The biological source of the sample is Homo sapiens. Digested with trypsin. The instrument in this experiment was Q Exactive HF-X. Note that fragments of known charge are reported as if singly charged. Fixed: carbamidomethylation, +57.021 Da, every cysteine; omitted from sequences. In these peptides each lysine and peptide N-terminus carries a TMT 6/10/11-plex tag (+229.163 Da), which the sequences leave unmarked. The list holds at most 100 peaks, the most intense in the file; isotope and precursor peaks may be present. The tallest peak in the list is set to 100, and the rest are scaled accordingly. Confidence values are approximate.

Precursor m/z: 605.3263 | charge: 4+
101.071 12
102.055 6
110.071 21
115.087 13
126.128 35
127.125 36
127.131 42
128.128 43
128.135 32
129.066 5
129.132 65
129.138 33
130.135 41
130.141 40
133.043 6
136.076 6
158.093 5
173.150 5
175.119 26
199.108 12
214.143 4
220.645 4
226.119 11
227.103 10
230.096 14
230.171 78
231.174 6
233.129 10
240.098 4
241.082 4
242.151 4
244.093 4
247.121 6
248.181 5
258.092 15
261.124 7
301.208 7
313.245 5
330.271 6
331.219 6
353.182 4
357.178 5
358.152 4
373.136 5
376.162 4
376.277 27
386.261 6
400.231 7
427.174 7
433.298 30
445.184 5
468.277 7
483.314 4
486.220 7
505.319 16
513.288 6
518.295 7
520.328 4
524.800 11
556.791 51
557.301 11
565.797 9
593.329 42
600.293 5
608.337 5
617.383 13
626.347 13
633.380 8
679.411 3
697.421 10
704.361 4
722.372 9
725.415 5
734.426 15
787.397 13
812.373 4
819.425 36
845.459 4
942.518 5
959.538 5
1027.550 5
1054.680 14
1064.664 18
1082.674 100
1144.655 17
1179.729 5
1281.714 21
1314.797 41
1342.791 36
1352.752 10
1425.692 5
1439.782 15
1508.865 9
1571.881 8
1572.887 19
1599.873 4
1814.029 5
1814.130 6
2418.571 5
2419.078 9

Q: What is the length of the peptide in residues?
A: Residue count: 15.

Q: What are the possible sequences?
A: THTGVKPYPCPECGK
Est. probability: 0.99

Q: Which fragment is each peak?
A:
1082.674 → b6
230.171 → cleaved tag
129.132 → reporter ion
128.128 → reporter ion
127.131 → reporter ion
593.329 → y3
1314.797 → a8
130.135 → reporter ion
130.141 → reporter ion
1342.791 → b8
127.125 → reporter ion
819.425 → y5
126.128 → reporter ion
129.138 → reporter ion
128.135 → reporter ion
433.298 → y2
376.277 → y1
110.071 → immonium H
1064.664 → b6-18
1054.680 → a6
626.347 → b4
697.421 → a5
722.372 → y4
1571.881 → a10
468.277 → b2
136.076 → immonium Y
231.174 → cleaved tag isotope
102.055 → immonium E
133.043 → immonium C(cam)
331.219 → b1
725.415 → b5
608.337 → b4-18
1179.729 → b7
704.361 → y4-18
1599.873 → b10